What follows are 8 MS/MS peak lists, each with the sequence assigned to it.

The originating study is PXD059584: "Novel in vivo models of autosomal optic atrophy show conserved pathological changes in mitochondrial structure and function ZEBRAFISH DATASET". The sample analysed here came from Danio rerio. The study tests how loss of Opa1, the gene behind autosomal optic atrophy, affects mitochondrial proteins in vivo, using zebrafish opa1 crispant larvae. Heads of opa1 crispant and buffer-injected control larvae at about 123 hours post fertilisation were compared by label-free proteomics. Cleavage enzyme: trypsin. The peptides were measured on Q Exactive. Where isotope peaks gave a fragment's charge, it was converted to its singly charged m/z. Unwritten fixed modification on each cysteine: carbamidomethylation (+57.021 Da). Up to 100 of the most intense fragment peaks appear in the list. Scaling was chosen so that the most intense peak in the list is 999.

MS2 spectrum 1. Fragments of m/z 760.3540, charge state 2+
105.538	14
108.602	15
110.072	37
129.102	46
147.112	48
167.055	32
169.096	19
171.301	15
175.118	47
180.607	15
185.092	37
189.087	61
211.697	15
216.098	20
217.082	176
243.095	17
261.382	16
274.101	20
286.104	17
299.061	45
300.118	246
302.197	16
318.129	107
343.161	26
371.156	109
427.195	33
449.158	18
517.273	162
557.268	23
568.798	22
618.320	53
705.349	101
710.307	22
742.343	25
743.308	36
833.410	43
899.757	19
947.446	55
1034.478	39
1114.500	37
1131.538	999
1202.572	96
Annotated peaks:
mz,ion
1131.538,y11
300.118,b3-18
217.082,b2
517.273,y5
371.156,b4-18
318.129,b3
705.349,y7
1202.572,y12
189.087,a2
947.446,y9
618.320,y6
175.118,y1
833.410,y8
1034.478,y10
185.092,PS internal
1114.500,y11-17
427.195,PSNQ internal
343.161,PASS internal
557.268,y11-18^2
216.098,QS internal
169.096,AP internal
Proposed peptide: SETAPSNQSTPASSR (0.99)
PTMs: none | Elemental formula: C59H98N20O27 | Calculated mass: 1518.6910 Da | Precursor error: +1.6 ppm | Observed mass: 1518.693 Da | Order not shown by the fragments: S1-E2, P11-S14

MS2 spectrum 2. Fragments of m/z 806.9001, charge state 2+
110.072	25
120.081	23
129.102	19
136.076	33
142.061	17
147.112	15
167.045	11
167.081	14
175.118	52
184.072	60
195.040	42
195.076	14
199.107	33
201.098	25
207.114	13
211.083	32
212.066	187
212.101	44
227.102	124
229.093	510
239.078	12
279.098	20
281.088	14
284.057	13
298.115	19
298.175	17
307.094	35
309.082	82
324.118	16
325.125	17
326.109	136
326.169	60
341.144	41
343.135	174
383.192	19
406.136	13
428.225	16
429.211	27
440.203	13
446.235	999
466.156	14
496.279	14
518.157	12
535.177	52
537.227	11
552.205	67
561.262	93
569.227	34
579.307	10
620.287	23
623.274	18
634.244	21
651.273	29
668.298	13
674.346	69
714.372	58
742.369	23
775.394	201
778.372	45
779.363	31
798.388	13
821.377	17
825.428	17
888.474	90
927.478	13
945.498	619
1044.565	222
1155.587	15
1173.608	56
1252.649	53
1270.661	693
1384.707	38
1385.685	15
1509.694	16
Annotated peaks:
mz,ion
446.235,y4
1270.661,y12
945.498,y9
229.093,b2
1044.565,y10
775.394,y7
212.066,b2-17
343.135,b3
326.109,b3-17
227.102,PE internal
561.262,y5
888.474,y8
674.346,y6
552.205,b5-17
326.169,PEV internal
1173.608,y11
1252.649,y12-18
175.118,y1
212.101,NP internal
341.144,NPE internal
1384.707,y13
569.227,b5
199.107,PE-28 internal
211.083,b2-18
651.273,b6-17
429.211,y4-17
201.098,a2
383.192,PEVG internal
821.377,b8-17
325.125,b3-18
428.225,y4-18
1155.587,y11-18
496.279,PEVGL internal
668.298,b6
798.388,p-17^2
Proposed peptide: NNNPEVGLTIDPSSR (0.99)
PTMs: none | Elemental formula: C66H109N21O26 | Calculated mass: 1611.7853 Da | Precursor error: +0.2 ppm | Observed mass: 1611.786 Da | Order not shown by the fragments: P12-S14

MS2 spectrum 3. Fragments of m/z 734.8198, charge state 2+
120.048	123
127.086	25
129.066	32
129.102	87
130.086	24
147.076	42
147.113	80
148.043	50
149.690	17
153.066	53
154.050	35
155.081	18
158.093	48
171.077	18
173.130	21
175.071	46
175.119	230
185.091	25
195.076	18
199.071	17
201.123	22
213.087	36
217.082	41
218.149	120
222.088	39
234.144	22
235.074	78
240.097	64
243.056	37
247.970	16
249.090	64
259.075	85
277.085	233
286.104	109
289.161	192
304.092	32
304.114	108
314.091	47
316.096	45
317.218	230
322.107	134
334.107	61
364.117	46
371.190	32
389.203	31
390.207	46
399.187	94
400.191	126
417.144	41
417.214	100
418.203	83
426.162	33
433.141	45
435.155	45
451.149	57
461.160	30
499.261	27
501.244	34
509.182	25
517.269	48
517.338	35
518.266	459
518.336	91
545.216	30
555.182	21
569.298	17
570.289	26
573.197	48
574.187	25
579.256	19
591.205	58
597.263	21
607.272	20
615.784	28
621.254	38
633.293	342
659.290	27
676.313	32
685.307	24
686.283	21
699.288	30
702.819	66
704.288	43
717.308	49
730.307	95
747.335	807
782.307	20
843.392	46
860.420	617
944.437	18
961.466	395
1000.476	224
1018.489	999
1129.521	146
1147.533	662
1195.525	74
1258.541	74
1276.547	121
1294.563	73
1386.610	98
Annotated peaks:
mz,ion
1018.489,y9
747.335,y6
1147.533,y10
860.420,y7
518.266,y4
961.466,y8
633.293,y5
277.085,M[Oxidation]E internal
175.119,y1
1000.476,y9-18
289.161,y2
1129.521,y10-18
322.107,b3
400.191,y3-17
1276.547,y11-18
417.214,y3
730.307,y6-17
259.075,M[Oxidation]E-18 internal
235.074,SM[Oxidation] internal
1294.563,y11
702.819,p-64^2
249.090,M[Oxidation]E-28 internal
334.107,M[Oxidation]EG internal
591.205,b6-18
451.149,b4
158.093,y1-17
843.392,y7-17
364.117,SM[Oxidation]E internal
175.071,b2
433.141,b4-18
316.096,M[Oxidation]EG-18 internal
435.155,M[Oxidation]EGT internal
704.288,b7-18
147.076,a2
217.082,DT internal
501.244,y4-17
304.092,b3-18
545.216,b6-64
944.437,y8-17
199.071,DT-18 internal
Proposed peptide: SSM[Oxidation]EGTLNDTQNR (0.99)
PTMs: oxidation on M3 | Elemental formula: C55H93N19O26S | Calculated mass: 1467.6260 Da | Precursor error: -0.6 ppm | Observed mass: 1467.625 Da | Order not shown by the fragments: none

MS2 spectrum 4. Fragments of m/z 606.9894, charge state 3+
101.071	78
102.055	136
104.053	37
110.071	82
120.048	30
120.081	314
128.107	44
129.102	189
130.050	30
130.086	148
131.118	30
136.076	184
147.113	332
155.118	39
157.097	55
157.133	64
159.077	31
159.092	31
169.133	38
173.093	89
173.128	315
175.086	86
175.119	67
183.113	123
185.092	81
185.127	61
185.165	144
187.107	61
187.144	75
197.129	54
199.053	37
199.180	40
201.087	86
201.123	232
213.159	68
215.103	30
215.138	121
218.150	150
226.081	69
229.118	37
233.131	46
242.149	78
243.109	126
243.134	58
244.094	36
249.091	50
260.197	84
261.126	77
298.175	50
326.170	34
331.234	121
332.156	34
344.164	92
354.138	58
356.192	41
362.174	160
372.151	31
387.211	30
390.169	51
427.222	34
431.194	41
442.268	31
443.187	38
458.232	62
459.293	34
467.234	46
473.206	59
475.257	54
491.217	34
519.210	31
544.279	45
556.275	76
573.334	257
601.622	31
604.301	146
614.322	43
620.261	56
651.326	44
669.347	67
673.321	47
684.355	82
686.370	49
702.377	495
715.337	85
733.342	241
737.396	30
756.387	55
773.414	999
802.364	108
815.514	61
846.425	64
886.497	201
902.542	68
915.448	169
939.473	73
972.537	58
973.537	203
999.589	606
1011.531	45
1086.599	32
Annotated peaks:
mz,ion
773.414,y7
702.377,y6
147.113,y1
573.334,y5
733.342,b6
201.123,y2-17
973.537,y9
886.497,y8
129.102,y1-18
915.448,b8-18
362.174,b3
218.150,y2
130.086,y1-17
604.301,b5
102.055,imm(E)
243.109,NQ internal
331.234,y3
215.138,b2
344.164,b3-18
173.093,AE-28 internal
201.087,AE internal
715.337,b6-18
101.071,imm(Q)
242.149,QL internal
261.126,M[Oxidation]L internal
187.144,a2
226.081,EN-18 internal
669.347,b6-64
157.133,LA-28 internal
846.425,b7
185.127,LA internal
354.138,ENQ-18 internal
243.134,LE internal
756.387,y7-17
197.129,b2-18
475.257,b4
390.169,M[Oxidation]LE internal
298.175,b3-64
249.091,TM[Oxidation] internal
233.131,M[Oxidation]L-28 internal
356.192,NQL internal
443.187,AENQ internal
104.053,imm(M)
244.094,EN internal
459.293,y4
491.217,TM[Oxidation]LE internal
519.210,M[Oxidation]LEE internal
372.151,ENQ internal
442.268,y4-17
387.211,y7^2
Proposed peptide: LTM[Oxidation]LEELSLAENQLAK (0.99)
PTMs: oxidation on M3 | Elemental formula: C78H135N19O28S | Calculated mass: 1817.9445 Da | Precursor error: +1.0 ppm | Observed mass: 1817.946 Da | Order not shown by the fragments: L1-T2

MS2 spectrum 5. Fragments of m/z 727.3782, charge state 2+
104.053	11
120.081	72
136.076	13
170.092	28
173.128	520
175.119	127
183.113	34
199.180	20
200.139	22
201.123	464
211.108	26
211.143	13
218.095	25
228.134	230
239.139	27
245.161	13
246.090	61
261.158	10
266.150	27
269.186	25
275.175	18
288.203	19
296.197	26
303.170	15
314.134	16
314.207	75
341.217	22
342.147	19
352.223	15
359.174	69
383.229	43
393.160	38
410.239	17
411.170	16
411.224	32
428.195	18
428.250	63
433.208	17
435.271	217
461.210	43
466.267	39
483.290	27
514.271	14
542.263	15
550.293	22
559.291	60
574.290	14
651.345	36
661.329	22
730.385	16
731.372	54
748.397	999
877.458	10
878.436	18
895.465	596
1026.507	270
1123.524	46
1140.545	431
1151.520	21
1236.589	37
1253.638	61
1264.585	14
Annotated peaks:
mz,ion
748.397,y6
895.465,y7
173.128,a2
201.123,b2
1140.545,y9
1026.507,y8
228.134,LN internal
435.271,y3
175.119,y1
314.207,b3
120.081,imm(F)
359.174,LNM internal
428.250,b4
246.090,NM internal
1253.638,y10
559.291,b5
731.372,y6-17
1123.524,y9-17
393.160,NMF internal
651.345,y5
183.113,b2-18
411.224,b4-17
296.197,b3-18
218.095,NM-28 internal
200.139,LN-28 internal
341.217,LLN internal
550.293,y4
288.203,y2
878.436,y7-17
410.239,b4-18
730.385,y6-18
314.134,PTD internal
542.263,b5-17
574.290,PTDFL internal
104.053,imm(M)
877.458,y7-18
261.158,FL internal
Proposed peptide: SLLNMFPTDFLR (0.99)
PTMs: none | Elemental formula: C67H104N16O18S | Calculated mass: 1452.7435 Da | Precursor error: -1.2 ppm | Observed mass: 1452.742 Da | Order not shown by the fragments: S1-L2

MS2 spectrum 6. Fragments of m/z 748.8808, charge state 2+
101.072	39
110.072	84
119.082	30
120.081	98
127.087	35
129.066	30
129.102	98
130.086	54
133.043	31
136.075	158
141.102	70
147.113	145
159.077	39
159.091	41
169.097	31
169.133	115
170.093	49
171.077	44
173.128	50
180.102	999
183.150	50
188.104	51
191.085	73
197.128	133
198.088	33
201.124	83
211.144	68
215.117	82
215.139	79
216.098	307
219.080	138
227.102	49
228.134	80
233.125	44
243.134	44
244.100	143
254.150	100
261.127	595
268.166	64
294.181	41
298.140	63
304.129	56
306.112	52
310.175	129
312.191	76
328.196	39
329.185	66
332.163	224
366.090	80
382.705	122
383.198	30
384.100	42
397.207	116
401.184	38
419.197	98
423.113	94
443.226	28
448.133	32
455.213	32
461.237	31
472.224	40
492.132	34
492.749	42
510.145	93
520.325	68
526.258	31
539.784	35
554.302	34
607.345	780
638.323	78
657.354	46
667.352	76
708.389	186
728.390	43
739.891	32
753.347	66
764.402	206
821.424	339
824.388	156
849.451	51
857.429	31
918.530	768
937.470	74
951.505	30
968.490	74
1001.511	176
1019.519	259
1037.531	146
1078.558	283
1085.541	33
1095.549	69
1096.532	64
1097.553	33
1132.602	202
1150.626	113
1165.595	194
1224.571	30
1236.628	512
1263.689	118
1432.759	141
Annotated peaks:
mz,ion
607.345,y5
918.530,y8
261.127,b2
1236.628,y11
1078.558,y9
332.163,b3
1165.595,y10
708.389,y6
136.075,imm(Y)
147.113,y1
197.128,b2-64
310.175,y2
397.207,y3
419.197,b4
129.102,y1-18
312.191,PLT internal
268.166,b3-64
130.086,y1-17
306.112,M[Oxidation]AS internal
294.181,PLT-18 internal
472.224,CPLT internal
401.184,b4-18
539.784,y9^2
461.237,PLSY internal
133.043,imm(C(cam))
Proposed peptide: IM[Oxidation]ASCPLTPLSYK (0.99)
PTMs: oxidation on M2 | Elemental formula: C66H109N15O20S2 | Calculated mass: 1495.7415 Da | Precursor error: +3.7 ppm | Observed mass: 1495.747 Da | Order not shown by the fragments: I1-M2, P6-L7, P9-L10

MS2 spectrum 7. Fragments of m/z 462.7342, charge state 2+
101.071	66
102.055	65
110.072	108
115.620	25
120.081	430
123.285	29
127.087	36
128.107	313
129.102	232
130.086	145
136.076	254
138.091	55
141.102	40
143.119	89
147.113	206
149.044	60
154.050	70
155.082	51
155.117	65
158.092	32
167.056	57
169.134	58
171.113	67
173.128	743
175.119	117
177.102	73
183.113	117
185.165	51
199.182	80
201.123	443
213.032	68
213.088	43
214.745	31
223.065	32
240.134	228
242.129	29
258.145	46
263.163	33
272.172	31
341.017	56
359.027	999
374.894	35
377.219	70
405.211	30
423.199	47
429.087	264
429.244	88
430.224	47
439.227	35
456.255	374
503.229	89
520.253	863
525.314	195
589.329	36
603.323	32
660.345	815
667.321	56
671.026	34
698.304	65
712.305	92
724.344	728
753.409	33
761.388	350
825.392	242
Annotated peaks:
mz,ion
520.253,y4
660.345,y6-64
173.128,a2
724.344,y6
201.123,b2
120.081,imm(F)
456.255,y4-64
761.388,y7-64
825.392,y7
240.134,b3-18
183.113,b2-18
175.119,y1
503.229,y4-17
377.219,a4
667.321,y5
423.199,y3
258.145,b3
158.092,y1-17
603.323,y5-64
405.211,b4
Proposed peptide: VTGFPM[Oxidation]TR (0.99)
PTMs: oxidation on M6 | Elemental formula: C40H65N11O12S | Calculated mass: 923.4535 Da | Precursor error: +0.4 ppm | Observed mass: 923.454 Da | Order not shown by the fragments: M6-T7

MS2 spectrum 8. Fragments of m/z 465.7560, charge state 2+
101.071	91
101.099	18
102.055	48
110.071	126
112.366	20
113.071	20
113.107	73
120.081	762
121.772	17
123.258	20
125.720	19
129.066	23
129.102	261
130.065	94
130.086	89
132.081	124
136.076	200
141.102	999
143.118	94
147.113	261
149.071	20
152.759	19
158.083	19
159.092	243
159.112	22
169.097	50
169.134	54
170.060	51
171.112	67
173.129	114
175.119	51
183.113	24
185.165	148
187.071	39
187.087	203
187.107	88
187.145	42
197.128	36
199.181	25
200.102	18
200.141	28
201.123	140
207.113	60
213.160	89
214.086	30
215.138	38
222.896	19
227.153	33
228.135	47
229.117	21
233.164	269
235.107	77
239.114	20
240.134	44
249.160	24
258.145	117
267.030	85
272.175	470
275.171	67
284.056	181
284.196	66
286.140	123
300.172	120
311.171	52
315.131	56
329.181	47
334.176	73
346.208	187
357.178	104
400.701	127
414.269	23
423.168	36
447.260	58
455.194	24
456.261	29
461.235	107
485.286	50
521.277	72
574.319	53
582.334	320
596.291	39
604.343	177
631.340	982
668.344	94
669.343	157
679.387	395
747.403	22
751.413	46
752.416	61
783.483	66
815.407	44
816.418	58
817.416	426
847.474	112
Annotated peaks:
mz,ion
631.340,y6
272.175,a2
817.416,y7
129.102,y1-18
147.113,y1
159.092,imm(W)
346.208,y3
400.701,y7-17^2
286.140,GLD internal
300.172,b2
258.145,y2-17
461.235,y4
357.178,GLDA internal
101.071,imm(Q)
130.086,y1-17
275.171,y2
315.131,DAQ internal
574.319,y5
329.181,y3-17
Proposed peptide: LWGLDAQK (0.99)
PTMs: none | Elemental formula: C43H67N11O12 | Calculated mass: 929.4971 Da | Precursor error: +0.4 ppm | Observed mass: 929.497 Da | Order not shown by the fragments: none